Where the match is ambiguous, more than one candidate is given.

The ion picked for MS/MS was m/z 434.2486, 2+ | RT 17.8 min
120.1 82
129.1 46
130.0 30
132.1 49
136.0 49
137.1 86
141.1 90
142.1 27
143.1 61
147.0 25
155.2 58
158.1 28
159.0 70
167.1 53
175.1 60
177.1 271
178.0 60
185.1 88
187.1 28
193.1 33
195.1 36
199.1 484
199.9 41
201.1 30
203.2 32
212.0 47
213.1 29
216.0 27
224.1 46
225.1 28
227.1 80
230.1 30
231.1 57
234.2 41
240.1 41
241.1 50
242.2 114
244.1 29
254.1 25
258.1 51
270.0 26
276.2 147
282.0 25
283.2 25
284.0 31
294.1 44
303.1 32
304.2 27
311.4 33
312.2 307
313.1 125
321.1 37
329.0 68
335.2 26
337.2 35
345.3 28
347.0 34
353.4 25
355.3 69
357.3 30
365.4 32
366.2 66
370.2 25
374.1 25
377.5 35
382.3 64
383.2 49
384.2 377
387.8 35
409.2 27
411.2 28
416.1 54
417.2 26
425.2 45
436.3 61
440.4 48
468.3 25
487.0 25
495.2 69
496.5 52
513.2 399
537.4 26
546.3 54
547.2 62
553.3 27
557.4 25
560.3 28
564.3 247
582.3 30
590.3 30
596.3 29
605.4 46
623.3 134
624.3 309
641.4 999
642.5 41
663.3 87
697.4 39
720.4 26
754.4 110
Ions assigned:
y1+ 185.1
y2+ 242.2
y4+ 384.2
y5+ 513.2
y6+ 641.4
y7+ 754.4
b2+ 227.1
b3+ 355.3
y1-H2O+ 167.1
y5-H2O+ 495.2
y6-H2O+ 623.3
y6-NH3+ 624.3
y6-H2O++ 312.2
b3-H2O+ 337.2
a2+ 199.1
y6+ isotope 642.5
Matches: {"LIQEAAGR(+10.01)": "99%"}
Modified residues: a heavy SILAC label on R8 | Bonds covered: 6 of 7 | Protein match: Retinal dehydrogenase 2 (ALDH1A2, O94788) | Order taken from the database: none

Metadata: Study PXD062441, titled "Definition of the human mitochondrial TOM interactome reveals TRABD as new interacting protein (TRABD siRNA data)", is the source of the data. Sample origin: Homo sapiens. Digestion was done with trypsin. Run on Orbitrap Ascend, fragmented with HCD. The fragment scans are low resolution (about ±0.5 m/z).